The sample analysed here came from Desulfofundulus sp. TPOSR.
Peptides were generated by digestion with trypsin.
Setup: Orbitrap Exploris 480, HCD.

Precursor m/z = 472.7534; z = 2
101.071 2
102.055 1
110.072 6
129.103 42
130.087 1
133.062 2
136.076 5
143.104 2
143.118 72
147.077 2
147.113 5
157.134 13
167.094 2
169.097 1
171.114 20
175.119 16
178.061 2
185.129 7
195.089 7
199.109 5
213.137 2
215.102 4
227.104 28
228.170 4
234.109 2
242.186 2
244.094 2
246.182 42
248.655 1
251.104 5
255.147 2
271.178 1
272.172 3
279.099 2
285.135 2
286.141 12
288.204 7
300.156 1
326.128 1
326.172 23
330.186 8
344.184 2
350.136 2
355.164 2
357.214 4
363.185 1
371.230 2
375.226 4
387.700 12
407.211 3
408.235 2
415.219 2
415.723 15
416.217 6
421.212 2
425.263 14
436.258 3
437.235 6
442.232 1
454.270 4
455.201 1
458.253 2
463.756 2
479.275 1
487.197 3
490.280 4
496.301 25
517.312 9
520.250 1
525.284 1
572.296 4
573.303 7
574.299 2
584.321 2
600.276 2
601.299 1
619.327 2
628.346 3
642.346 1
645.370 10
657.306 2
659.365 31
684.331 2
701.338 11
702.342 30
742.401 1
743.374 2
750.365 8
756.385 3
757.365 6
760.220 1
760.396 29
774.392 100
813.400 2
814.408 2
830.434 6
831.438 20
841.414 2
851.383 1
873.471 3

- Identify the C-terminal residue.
  R = arginine.

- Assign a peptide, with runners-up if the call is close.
  AVDYAHIR
How sure: 99%

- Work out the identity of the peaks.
  774.392 → y6
143.118 → a2
659.365 → y5
496.301 → y4
171.114 → b2
175.119 → y1
425.263 → y3
387.700 → y6++
286.141 → b3
330.186 → y5++
288.204 → y2
437.235 → y7++
757.365 → y6-NH3
110.072 → immonium H
251.104 → int DY-CO
136.076 → immonium Y
215.102 → int VD
756.385 → y6-H2O
487.197 → int DYAH
279.099 → int DY
408.235 → y3-NH3
657.306 → b6
350.136 → int DYA
248.655 → y4++
479.275 → y4-NH3
271.178 → y2-NH3

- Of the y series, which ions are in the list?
  y1, y2, y3, y4, y5, y6 and y7.

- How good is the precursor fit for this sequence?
  Referenced to the computed m/z of 472.7511, the error is +5.0 ppm.

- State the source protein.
  Putative protease (SAMN02745219_01370, A0A1M6F5E0, Desulfofundulus thermosubterraneus), residues 54 to 61.